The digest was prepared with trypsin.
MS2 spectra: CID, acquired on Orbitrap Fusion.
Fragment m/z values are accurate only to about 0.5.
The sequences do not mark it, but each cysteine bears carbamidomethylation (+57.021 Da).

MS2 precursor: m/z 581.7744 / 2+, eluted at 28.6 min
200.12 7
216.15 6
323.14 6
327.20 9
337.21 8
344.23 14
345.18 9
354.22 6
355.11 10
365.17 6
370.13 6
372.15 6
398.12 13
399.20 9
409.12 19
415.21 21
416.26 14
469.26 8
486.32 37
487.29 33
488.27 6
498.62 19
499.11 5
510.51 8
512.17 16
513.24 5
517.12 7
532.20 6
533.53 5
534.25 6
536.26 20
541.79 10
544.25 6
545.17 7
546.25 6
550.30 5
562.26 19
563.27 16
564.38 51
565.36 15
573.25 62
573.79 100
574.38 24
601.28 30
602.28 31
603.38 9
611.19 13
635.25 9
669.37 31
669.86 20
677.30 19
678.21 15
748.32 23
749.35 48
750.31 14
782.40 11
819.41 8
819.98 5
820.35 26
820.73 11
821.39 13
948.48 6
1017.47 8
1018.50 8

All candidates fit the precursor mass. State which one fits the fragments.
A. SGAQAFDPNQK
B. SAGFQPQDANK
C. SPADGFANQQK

SGAQAFDPNQK, option A. b and y ions with a match: 10 for A, 1 for B and 1 for C.

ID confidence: 99%
Interpreted peaks: 573.25 (precursor-H2O++) | 486.32 (y4) | 601.28 (y5) | 748.32 (y6) | 415.21 (b5) | 562.26 (b6) | 677.30 (b7) | 344.23 (b4) | 398.12 (b5-NH3) | 327.20 (b4-NH3) | 469.26 (y4-NH3) | 819.41 (y7) | 545.17 (b6-NH3) | 216.15 (b3) | 544.25 (b6-H2O) | 534.25 (a6) | 372.15 (y3-NH3)